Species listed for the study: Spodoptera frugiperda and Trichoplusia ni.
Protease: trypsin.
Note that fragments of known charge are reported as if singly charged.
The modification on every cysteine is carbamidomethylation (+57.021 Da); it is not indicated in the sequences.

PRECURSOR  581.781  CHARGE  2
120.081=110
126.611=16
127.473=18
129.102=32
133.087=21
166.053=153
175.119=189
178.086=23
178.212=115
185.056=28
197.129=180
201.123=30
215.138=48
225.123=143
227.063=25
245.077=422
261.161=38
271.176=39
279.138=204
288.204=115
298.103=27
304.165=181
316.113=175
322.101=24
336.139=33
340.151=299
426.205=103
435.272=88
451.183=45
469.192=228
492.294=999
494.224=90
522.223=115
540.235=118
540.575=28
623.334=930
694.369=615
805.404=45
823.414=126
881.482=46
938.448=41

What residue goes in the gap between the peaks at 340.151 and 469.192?
Delta = 129.041; match: glutamate (E) (residue mass 129.043).

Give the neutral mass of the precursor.
With 1.00728 as the proton mass, (m/z − 1.00728) × 2 = 1161.547 Da.

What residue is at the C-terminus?
R = arginine.

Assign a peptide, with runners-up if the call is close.
(pyro)-QLDEAMGFLR
Probability correct: 0.99

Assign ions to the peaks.
mz,ion
120.081,F immonium
175.119,y1+
197.129,a2+
225.123,b2+
245.077,internal DE
261.161,internal FL
271.176,y2-NH3+
288.204,y2+
298.103,internal DEA-H2O
316.113,internal DEA
336.139,internal MGF
340.151,b3+
435.272,y3+
451.183,b4-H2O+
469.192,b4+
492.294,y4+
522.223,b5-H2O+
540.235,b5+
623.334,y5+
694.369,y6+
805.404,y7-H2O+
823.414,y7+
938.448,y8+

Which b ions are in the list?
b2, b3, b4 and b5.

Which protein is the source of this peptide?
Protein daughterless isoform X1 (LOC113504282, A0A7E5WNP4, Trichoplusia ni), residues 366 to 375.

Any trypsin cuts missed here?
Count: 0.

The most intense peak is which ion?
The peak at m/z 492.294 comes from y4+, that is, the last 4 residues (GFLR), charge 1+.